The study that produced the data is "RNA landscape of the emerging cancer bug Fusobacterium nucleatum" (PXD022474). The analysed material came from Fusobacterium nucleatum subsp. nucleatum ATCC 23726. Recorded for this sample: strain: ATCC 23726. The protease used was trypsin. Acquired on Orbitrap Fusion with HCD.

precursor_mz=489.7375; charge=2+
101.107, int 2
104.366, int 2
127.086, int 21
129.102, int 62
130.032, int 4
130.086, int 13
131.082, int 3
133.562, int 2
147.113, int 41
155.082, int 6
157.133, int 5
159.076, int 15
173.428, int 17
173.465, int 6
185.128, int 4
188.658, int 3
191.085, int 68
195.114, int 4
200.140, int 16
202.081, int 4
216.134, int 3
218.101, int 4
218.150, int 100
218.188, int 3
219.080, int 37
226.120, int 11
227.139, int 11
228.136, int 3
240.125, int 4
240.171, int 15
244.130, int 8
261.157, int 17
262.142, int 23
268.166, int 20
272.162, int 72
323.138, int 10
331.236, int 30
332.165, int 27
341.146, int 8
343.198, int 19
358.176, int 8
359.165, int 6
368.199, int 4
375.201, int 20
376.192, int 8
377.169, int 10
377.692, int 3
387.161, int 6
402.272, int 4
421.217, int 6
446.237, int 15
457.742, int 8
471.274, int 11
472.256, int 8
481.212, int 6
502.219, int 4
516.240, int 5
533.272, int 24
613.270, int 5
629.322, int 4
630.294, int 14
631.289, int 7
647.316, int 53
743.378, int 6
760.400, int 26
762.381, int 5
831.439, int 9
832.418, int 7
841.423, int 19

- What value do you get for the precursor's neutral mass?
  977.460 Da; that is (m/z − 1.00728) times 2.

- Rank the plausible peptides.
  - M[Oxidation]AINSANNK: secure, 99%

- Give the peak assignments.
    147.113 y(1)
  261.157 y(2)
  375.201 y(3)
  446.237 y(4)
  533.272 y(5)
  647.316 y(6)
  760.400 y(7)
  831.439 y(8)
  219.080 b(2)
  332.165 b(3)
  129.102 y(1)-H2O
  130.086 y(1)-NH3
  244.130 y(2)-NH3
  358.176 y(3)-NH3
  516.240 y(5)-NH3
  630.294 y(6)-NH3
  743.378 y(7)-NH3
  155.082 b(2)-CH4SO
  268.166 b(3)-CH4SO
  191.085 a(2)
  457.742 precursor-CH4SO(2+)
  387.161 int(NSAN)
  101.107 immonium K

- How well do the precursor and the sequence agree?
  Against the calculated m/z of 489.7373, the error is +0.4 ppm.

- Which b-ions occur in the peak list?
  b2 and b3.

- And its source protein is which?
  Uncharacterized protein (HMPREF0397_1798, D5RF13), residues 42 to 50.